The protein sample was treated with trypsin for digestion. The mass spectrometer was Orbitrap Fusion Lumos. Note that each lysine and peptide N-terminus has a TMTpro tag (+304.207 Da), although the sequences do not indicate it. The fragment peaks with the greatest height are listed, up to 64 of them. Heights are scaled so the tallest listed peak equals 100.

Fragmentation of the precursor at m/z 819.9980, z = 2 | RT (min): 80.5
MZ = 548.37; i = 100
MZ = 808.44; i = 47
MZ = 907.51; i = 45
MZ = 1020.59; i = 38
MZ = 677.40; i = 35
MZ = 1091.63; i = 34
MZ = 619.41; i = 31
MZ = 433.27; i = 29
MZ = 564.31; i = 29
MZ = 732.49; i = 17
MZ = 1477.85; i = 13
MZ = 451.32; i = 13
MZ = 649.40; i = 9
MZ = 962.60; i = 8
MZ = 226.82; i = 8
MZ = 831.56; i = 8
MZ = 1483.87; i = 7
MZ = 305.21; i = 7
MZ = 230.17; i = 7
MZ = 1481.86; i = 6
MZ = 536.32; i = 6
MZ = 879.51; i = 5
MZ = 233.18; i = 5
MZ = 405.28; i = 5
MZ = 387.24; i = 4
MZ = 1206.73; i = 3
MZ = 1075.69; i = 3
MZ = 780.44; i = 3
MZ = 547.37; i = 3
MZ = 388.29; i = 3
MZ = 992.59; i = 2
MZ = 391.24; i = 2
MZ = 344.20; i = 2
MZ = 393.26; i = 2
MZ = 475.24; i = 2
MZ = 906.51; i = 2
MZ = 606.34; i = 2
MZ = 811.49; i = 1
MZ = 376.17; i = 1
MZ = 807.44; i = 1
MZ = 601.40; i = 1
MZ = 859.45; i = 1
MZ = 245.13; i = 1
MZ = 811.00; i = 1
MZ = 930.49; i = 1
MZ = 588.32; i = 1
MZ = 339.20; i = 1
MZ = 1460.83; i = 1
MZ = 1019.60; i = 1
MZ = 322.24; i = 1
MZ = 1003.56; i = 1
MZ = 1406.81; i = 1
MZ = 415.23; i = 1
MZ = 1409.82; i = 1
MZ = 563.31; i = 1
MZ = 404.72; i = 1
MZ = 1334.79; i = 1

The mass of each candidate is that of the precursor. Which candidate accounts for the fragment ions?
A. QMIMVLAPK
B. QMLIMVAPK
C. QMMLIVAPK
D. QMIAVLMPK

It's A: QMIMVLAPK. For the b and y ions, the match counts are 15 for A, 11 for B, 11 for C and 9 for D.

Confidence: confident, 99%
Ions assigned:
int MI 245.13
tag ion 305.21
int IMV 344.20
int MIM 376.17
a1 405.28
int MVLA 415.23
b1 433.27
y1 451.32
int MIMV 475.24
a2 536.32
y2 548.37
b2 564.31
y3-H2O 601.40
y3 619.41
a3 649.40
b3 677.40
y4 732.49
a4 780.44
b4 808.44
precursor-H2O^2 811.00
precursor-NH3^2 811.49
y5 831.56
a5 879.51
b5 907.51
y6 962.60
a6 992.59
b6-NH3 1003.56
b6 1020.59
y7 1075.69
b7 1091.63
y8 1206.73